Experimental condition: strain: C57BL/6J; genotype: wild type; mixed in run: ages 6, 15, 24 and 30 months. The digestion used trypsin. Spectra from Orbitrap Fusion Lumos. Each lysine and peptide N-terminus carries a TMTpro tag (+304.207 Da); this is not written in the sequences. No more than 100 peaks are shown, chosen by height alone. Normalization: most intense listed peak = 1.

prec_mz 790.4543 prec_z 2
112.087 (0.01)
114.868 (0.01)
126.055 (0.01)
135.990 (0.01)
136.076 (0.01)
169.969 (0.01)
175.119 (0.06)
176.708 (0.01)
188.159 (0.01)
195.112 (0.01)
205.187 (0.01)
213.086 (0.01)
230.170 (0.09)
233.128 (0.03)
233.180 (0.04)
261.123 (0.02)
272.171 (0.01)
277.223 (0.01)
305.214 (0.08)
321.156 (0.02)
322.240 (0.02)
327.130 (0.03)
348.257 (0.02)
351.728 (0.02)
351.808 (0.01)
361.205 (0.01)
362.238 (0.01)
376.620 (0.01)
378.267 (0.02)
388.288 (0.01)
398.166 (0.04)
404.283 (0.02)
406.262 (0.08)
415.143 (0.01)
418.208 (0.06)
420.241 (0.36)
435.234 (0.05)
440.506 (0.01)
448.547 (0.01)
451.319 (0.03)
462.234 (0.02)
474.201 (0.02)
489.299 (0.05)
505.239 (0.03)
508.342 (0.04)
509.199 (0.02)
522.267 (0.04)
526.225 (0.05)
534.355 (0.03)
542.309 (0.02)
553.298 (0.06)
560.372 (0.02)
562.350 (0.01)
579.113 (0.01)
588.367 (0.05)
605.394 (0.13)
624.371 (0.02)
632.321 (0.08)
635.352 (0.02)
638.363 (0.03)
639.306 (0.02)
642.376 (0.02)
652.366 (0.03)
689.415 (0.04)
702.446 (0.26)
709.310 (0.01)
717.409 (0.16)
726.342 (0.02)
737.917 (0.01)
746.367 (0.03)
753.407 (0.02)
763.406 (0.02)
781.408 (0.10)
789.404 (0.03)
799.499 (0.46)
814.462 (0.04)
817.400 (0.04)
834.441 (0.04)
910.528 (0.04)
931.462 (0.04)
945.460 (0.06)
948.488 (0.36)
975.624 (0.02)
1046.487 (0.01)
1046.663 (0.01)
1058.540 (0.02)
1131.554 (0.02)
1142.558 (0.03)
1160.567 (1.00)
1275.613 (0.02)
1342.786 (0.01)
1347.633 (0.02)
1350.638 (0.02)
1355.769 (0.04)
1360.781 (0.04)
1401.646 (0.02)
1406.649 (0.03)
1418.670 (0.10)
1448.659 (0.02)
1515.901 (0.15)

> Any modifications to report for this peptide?
Yes: oxidation on M2.

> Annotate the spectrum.
799.499 y5, 702.446 y4, 717.409 b4-CH4SO, 605.394 y3, 781.408 b4, 406.262 b1, 305.214 intact tag, 553.298 b2, 489.299 b2-CH4SO, 588.367 y3-NH3, 910.528 y6-H2O, 508.342 y2, 814.462 b5-CH4SO, 652.366 b3, 451.319 y1, 378.267 a1, 351.728 y4++, 624.371 a3

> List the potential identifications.
- TM[Oxidation]VEPPPGK [almost certain]

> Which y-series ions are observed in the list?
y1, y2, y3, y4 and y5.

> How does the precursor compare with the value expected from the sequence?
The theoretical m/z is 790.4541, which gives an error of +0.2 ppm.

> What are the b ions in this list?
b1, b2, b3 and b4.